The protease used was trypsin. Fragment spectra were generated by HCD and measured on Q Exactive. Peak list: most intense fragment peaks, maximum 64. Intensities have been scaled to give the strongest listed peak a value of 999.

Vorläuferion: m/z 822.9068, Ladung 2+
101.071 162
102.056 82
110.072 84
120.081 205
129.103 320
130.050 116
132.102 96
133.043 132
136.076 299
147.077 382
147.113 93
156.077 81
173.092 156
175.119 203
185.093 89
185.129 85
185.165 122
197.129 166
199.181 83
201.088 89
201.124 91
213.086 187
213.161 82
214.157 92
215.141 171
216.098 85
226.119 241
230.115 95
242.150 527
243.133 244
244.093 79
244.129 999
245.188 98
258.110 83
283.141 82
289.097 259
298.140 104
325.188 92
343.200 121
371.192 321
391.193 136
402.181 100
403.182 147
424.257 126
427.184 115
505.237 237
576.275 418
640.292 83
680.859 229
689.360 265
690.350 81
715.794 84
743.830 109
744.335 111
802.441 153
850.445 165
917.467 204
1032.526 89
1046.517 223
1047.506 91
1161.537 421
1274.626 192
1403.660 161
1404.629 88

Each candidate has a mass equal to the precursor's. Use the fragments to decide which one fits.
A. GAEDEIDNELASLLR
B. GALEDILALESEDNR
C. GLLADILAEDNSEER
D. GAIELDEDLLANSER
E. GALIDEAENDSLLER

D
Series b and y, matched ions: 2 for A, 6 for B, 1 for C, 13 for D and 4 for E.

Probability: 0.99
Annotation:
a2: 101.07
imm E: 102.06
y1: 175.12
a3: 214.16
b3: 242.15
a4: 343.20
b4: 371.19
y3: 391.19
y4: 505.24
y5: 576.28
y6: 689.36
y7: 802.44
y8: 917.47
y9: 1046.52
y10: 1161.54
y11: 1274.63
y12: 1403.66